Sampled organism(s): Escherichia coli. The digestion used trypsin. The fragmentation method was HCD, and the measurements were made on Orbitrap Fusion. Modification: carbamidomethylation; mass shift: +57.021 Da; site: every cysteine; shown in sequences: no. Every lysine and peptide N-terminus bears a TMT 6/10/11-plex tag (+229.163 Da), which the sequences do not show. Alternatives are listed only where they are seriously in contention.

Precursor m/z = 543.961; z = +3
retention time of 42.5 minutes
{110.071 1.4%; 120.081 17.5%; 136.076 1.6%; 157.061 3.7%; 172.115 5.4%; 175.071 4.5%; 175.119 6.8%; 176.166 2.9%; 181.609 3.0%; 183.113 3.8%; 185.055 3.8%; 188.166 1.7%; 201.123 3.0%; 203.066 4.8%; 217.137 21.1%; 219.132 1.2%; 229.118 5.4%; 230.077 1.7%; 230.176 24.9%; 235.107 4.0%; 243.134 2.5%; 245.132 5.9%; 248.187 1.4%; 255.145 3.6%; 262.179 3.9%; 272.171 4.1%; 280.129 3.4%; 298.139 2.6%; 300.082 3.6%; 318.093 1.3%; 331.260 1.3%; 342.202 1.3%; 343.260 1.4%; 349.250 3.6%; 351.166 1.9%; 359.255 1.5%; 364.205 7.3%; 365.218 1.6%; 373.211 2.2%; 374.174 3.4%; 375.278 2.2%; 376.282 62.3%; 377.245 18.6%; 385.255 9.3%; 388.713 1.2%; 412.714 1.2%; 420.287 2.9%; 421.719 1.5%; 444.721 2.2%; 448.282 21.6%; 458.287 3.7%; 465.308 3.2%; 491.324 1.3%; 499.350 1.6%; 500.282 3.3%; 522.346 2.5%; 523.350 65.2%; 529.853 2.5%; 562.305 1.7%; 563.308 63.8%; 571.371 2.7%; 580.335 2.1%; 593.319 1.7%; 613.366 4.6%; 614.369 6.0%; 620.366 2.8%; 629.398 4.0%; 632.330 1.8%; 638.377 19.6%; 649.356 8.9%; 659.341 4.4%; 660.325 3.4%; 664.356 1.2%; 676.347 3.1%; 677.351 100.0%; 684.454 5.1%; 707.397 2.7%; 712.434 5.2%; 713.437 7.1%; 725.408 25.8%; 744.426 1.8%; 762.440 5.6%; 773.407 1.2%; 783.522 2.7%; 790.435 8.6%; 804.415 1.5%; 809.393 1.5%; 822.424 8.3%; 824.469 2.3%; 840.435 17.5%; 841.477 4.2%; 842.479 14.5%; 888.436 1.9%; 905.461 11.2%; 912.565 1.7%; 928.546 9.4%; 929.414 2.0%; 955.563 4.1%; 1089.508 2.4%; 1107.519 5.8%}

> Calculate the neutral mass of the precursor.
Result 1628.861 Da; calc: (m/z − 1.00728) × 3.

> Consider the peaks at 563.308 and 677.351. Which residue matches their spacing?
The spacing comes out at 114.043. That corresponds to asparagine (N), residue mass 114.043.

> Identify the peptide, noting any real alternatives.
{"FADNLDSDFK": 0.99}

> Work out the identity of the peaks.
imm. F at 120.081, internal DS-CO at 175.071, internal DS-H2O at 185.055, internal LD-CO at 201.123, internal DS at 203.066, internal LD at 229.118, internal DN at 230.077, y2^2 at 262.179, a1 at 349.250, y1-NH3 at 359.255, y1 at 376.282, b1 at 377.245, a2 at 420.287, b2 at 448.282, y2 at 523.350, b3 at 563.308, y3-H2O at 620.366, y3 at 638.377, a4 at 649.356, b4-H2O at 659.341, b4-NH3 at 660.325, b4 at 677.351, y4-H2O at 707.397, y4 at 725.408, a5 at 762.440, b5-NH3 at 773.407, b5 at 790.435, y5-H2O at 822.424, y5 at 840.435, b6-NH3 at 888.436, b6 at 905.461, b8-H2O at 1089.508, b8 at 1107.519

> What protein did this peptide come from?
Small ribosomal subunit protein uS3 (rpsC, P0A7V5), residues 29 to 38.

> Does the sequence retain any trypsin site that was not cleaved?
Zero missed sites.